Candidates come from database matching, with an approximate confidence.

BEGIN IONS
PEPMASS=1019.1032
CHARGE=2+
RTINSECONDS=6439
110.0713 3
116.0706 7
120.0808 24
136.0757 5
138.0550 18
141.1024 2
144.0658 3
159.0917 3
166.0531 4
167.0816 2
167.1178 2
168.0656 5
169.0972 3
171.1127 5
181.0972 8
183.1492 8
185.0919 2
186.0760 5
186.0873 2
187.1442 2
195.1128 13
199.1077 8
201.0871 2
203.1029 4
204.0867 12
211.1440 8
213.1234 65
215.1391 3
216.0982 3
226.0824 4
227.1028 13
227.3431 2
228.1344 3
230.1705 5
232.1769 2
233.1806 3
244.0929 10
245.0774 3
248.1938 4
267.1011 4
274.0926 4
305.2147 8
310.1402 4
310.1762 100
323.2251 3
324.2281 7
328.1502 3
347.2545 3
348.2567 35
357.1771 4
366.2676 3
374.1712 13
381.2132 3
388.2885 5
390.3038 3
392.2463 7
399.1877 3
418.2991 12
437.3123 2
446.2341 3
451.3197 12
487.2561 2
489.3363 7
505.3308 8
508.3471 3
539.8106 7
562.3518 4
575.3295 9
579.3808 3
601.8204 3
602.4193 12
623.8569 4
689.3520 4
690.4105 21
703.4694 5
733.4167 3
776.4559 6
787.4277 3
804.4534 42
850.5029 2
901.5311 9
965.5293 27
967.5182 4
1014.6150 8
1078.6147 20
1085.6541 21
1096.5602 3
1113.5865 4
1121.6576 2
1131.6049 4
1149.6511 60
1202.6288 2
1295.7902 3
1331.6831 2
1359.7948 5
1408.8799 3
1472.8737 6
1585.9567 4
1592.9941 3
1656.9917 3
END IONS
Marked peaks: 310.1762 -> y(3) | 213.1234 -> y(2) | 1149.6511 -> b(8) | 965.5293 -> b(6) | 1085.6541 -> b(8)-CH4SO | 1078.6147 -> b(7) | 195.1128 -> y(2)-H2O | 602.4193 -> b(3) | 418.2991 -> b(1) | 901.5311 -> b(6)-CH4SO | 1014.6150 -> b(7)-CH4SO | 305.2147 -> whole tag | 116.0706 -> y(1) | 324.2281 -> int PLL | 489.3363 -> b(2) | 1472.8737 -> b(11) | 703.4694 -> b(4) | 1359.7948 -> b(10) | 1585.9567 -> b(12) | 1408.8799 -> b(11)-CH4SO | 1656.9917 -> b(13) | 508.3471 -> int PLLLA | 390.3038 -> a(1) | 381.2132 -> y(4) | 1295.7902 -> b(10)-CH4SO | 1592.9941 -> b(13)-CH4SO | 850.5029 -> b(5) | 437.3123 -> int PLLL | 1121.6576 -> a(8)
Proposed peptides:
  [TMTpro]-IALTM[Oxidation]DLAPLLLAAPPP, confident
Theoretical neutral mass: 2036.1916 Da | Matched intensity: 49% | Backbone bonds with an ion: 15 of 16 | Taxon: Rattus norvegicus | Measured neutral mass: 2036.192 Da

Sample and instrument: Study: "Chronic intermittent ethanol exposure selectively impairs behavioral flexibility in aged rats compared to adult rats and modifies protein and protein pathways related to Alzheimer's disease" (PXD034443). Material from Rattus norvegicus was analysed. The sample: material: hippocampus; time: aged (70 weeks old at start); tmt mix: ethanol gavage and water gavage rats; fraction: 15. Protease: trypsin. MS instrument: Q Exactive HF.